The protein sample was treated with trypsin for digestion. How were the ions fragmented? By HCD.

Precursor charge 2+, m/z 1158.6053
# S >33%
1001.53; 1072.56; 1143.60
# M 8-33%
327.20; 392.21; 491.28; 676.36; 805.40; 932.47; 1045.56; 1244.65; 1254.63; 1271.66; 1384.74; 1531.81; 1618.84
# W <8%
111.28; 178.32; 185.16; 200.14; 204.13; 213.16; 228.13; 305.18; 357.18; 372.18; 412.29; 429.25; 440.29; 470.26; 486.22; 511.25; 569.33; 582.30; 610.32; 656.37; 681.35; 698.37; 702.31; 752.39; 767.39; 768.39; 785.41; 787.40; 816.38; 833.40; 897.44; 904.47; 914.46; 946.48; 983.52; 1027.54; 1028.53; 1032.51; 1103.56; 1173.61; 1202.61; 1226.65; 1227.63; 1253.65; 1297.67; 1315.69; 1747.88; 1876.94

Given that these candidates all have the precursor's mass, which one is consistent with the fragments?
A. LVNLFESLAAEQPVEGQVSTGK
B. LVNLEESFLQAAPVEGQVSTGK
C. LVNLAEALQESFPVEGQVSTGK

B fits best.

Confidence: confident
Interpreted peaks:
185.16  a2
200.14  int. NL-CO
204.13  y2
213.16  b2
228.13  int. NL
305.18  y3
327.20  b3
357.18  int. NLE
372.18  int. LEE
392.21  y4
412.29  a4
440.29  b4
486.22  int. NLEE
491.28  y5
511.25  int. PVEGQ
569.33  b5
610.32  int. PVEGQV
676.36  y7
681.35  b6-NH3
698.37  b6
767.39  b7-H2O
785.41  b7
787.40  y8-H2O
805.40  y8
904.47  y9
914.46  b8-H2O
932.47  b8
1001.53  y10
1027.54  b9-H2O
1028.53  b9-NH3
1045.56  b9
1072.56  y11
1143.60  y12
1173.61  b10
1227.63  b11-NH3
1244.65  b11
1253.65  y13-H2O
1254.63  y13-NH3
1271.66  y13
1297.67  b12-H2O
1315.69  b12
1384.74  y14
1531.81  y15
1618.84  y16
1747.88  y17
1876.94  y18